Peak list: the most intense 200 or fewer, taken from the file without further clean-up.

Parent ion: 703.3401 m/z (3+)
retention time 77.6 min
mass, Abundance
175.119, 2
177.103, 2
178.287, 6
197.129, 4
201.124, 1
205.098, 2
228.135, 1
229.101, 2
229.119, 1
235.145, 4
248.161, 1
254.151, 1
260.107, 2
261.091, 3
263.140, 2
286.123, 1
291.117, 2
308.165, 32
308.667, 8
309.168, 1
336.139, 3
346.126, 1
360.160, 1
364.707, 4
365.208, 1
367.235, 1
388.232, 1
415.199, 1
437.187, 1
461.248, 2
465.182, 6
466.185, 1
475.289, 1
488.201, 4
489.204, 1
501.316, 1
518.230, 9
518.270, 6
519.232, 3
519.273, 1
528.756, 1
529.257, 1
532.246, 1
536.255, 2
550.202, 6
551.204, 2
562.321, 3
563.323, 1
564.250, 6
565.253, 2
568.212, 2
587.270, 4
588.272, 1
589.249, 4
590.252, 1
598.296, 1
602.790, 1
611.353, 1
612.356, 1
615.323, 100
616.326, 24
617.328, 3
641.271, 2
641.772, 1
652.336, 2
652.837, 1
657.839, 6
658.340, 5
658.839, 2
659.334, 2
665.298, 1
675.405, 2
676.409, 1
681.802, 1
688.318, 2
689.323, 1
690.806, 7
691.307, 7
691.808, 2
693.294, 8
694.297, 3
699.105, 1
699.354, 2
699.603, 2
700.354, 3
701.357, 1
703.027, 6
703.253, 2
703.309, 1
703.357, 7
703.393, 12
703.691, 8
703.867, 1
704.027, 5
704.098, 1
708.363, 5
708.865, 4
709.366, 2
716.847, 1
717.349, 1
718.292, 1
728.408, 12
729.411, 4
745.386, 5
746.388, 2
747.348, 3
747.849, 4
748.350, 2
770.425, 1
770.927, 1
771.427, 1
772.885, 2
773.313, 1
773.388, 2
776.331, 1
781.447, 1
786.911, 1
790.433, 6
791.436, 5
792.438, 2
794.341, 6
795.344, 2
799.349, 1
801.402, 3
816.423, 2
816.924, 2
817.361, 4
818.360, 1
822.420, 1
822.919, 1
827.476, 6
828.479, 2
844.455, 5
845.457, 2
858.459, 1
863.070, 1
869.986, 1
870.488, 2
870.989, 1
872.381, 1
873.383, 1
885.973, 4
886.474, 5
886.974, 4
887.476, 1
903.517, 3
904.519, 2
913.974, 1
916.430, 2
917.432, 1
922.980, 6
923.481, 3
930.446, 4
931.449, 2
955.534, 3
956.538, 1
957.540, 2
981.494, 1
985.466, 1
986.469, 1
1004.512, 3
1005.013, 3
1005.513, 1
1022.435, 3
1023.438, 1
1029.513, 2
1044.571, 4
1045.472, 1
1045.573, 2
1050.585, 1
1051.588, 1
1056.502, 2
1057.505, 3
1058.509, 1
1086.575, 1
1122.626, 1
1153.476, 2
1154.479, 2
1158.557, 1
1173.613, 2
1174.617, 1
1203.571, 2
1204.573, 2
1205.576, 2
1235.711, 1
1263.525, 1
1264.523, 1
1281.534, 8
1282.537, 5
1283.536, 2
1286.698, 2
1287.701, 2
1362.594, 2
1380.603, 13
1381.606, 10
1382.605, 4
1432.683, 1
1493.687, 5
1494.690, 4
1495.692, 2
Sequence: GFMEVETPMMQVIPGGASAR
Certainty: 99%
Modifications: none
Theoretical neutral mass: 2106.9901 Da
Precursor mass error: +4.0 ppm
Explained intensity: 58%
Backbone bonds with an ion: 14 of 19
Source protein: Lysine--tRNA ligase, heat inducible (lysU, P0A8N6)
Species: Escherichia coli
Marked peaks: 175.119 = y1, 461.248 = y5, 518.270 = y6, 615.323 = y7, 308.165 = y7++, 728.408 = y8, 364.707 = y8++, 827.476 = y9, 955.534 = y10, 1086.575 = y11, 657.839 = y13++, 708.363 = y14++, 772.885 = y15++, 822.420 = y16++, 205.098 = b2, 336.139 = b3, 465.182 = b4, 564.250 = b5, 693.294 = b6, 794.341 = b7, 1022.435 = b9, 1153.476 = b10, 1281.534 = b11, 1380.603 = b12, 1493.687 = b13, 598.296 = y7-NH3, 699.354 = y14-H2O++, 776.331 = b7-H2O, 873.383 = b8-H2O, 1263.525 = b11-H2O, 1362.594 = b12-H2O, 177.103 = a2, 437.187 = a4, 536.255 = a5, 665.298 = a6, 201.124 = EV-CO internal, 228.135 = QV internal, 229.101 = PM internal, 229.119 = EV internal, 260.107 = MQ internal, 261.091 = ME internal, 360.160 = MEV internal, 367.235 = VIPG internal, 488.201 = PMMQ internal, 489.204 = MEVE internal, 587.270 = PMMQV internal, 700.354 = PMMQVI internal, 308.667 = y7++ isotope, 309.168 = y7++ 2nd isotope, 365.208 = y8++ isotope, 466.185 = b4 isotope, 519.273 = y6 isotope, 565.253 = b5 isotope, 588.272 = PMMQV internal isotope, 616.326 = y7 isotope, 617.328 = y7 2nd isotope, 658.340 = y13++ isotope, 658.839 = y13++ 2nd isotope, 694.297 = b6 isotope, 701.357 = PMMQVI internal isotope, 708.865 = y14++ isotope, 709.366 = y14++ 2nd isotope, 729.411 = y8 isotope, 773.388 = y15++ isotope, 795.344 = b7 isotope, 822.919 = y16++ isotope, 828.479 = y9 isotope, 956.538 = y10 isotope, 957.540 = y10 2nd isotope, 1023.438 = b9 isotope, 1154.479 = b10 isotope, 1264.523 = b11-H2O isotope, 1282.537 = b11 isotope, 1283.536 = b11 2nd isotope, 1381.606 = b12 isotope, 1382.605 = b12 2nd isotope, 1494.690 = b13 isotope, 1495.692 = b13 2nd isotope

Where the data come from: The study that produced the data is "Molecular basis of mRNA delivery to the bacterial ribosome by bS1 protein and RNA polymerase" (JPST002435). Organism of origin: Escherichia coli. Proteins were digested with trypsin. The peptide ions were fragmented by HCD; the mass spectrometer was Orbitrap Fusion Lumos.